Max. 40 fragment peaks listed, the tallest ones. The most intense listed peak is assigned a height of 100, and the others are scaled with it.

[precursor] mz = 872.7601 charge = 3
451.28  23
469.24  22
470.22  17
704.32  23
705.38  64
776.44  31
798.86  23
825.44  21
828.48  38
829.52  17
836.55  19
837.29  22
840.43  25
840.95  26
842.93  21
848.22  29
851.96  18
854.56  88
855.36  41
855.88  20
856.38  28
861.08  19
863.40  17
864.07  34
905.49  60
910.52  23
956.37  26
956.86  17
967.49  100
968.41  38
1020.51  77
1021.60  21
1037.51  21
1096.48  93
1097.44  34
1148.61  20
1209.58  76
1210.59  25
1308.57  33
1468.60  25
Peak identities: {"910.52": "y7", "967.49": "y8", "1096.48": "y9", "1209.58": "y10", "1468.60": "y12", "1148.61": "b8", "704.32": "b10++", "825.44": "b12++", "1308.57": "y11 or b9", "968.41": "y8 isotope", "1097.44": "y9 isotope", "1210.59": "y10 isotope"}
Candidate sequences:
  TLADAEDK(+304.21)C(+57.02)VIEGNNC(+57.02)TFVR, 0.90
Monoisotopic mass: 2615.2644 Da | Share of listed intensity explained: 37% | Organism: Homo sapiens | Order not fixed by the main ion series: T1-K8, C9-V10, N14-R20

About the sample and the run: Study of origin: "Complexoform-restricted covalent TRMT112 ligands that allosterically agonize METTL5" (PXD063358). This sample is of Homo sapiens origin. Recorded for this sample: strain: Ramos; material: cells; extract: streptavidin enrichment of probe-labelled proteins (protein-directed ABPP); method: TMT multiplex, MS3, Orbitrap; multiplexed conditions: DMSO or competitors FWG-1A, FWG-1B, FWG-2A, FWG-2B (50 µM, 3 h) followed by alkyne probes FWG-3A, FWG-3B, FWG-4A, FWG-4B (10 µM, 1 h); fraction: 05. Proteolytic enzyme: trypsin. The method of fragmentation was CID. Fragment m/z values are accurate only to about 0.5.